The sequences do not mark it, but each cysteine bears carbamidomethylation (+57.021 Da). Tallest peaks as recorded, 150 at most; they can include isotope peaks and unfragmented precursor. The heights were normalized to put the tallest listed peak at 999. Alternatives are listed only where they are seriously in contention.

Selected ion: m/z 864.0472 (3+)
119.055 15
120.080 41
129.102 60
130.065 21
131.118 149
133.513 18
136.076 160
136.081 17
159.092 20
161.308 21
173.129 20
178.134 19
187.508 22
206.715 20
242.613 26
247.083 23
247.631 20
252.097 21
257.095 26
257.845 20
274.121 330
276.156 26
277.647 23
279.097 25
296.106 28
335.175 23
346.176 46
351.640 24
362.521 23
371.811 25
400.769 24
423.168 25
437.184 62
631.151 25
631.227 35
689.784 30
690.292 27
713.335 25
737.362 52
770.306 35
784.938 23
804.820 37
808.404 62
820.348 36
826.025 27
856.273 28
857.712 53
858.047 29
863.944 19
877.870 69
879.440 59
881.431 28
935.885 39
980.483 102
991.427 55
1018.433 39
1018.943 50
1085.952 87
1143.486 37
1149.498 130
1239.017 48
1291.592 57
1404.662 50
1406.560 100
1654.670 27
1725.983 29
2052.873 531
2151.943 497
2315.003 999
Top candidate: LCYVALDFEQEM[Oxidation]ATAASSSSLEK with an aluminium ion in place of three protons (+23.958 Da) (unlocalised)
Est. probability: 40%
Also possible: n/a
Precursor neutral mass: 2589.120 Da
Ions assigned: Imm-F = 120.080, y1-H2O+ = 129.102, Imm-Y = 136.076, b2+ = 274.121, y2+ = 276.156, int(CYV) = 423.168, b3+ = 437.184, y7+ = 737.362, y15++ = 804.820, y8+ = 808.404, y9+ = 879.440, y17++ = 935.885, y10+ = 980.483, y22++ = 1239.017, b21+ = 2315.003

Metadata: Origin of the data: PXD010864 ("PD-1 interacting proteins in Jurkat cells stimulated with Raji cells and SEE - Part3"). Biological source: Homo sapiens. Recorded for this sample: strain: Jurkat T cells with Raji B cells; material: cell lysate; extract: Strep-Tactin affinity purification of PD-1 complexes. The protease used was trypsin. The measurements were made on Orbitrap Fusion Lumos. Note that fragments of known charge are reported as if singly charged.